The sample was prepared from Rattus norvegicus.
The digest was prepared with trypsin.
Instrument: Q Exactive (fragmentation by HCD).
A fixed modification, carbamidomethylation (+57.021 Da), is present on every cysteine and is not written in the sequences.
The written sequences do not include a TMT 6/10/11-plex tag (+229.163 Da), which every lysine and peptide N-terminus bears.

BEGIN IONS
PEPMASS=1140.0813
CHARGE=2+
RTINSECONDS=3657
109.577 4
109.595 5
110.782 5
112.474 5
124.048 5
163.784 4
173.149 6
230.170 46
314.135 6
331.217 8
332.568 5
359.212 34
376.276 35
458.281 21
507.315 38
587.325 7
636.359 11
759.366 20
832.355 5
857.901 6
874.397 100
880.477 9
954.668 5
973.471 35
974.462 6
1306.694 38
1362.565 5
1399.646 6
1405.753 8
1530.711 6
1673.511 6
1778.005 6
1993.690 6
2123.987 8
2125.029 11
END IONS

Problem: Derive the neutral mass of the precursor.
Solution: Computed: 2278.148 Da. Method: (m/z − 1.00728) × 2.

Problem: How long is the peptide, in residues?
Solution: 16 residues long.

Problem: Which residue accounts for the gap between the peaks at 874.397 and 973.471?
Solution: Between the peaks lies a gap of 99.074, matching valine (V), for which the residue mass is 99.068.

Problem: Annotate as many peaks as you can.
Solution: 376.276: y1 +K | 507.315: y2 +M | 636.359: y3 +E | 880.477: y5 +ML | 1306.694: y9 | 1405.753: y10 +V | 359.212: b1 +E | 458.281: b2 +V | 587.325: b3 +E | 759.366: b5 +GD | 874.397: b6 +D | 973.471: b7 +V | 1530.711: b12 | 331.217: a1 | 314.135: int PES | 230.170: cleaved tag

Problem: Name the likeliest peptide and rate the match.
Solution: EVEGDDVPESIMLEMK - 0.99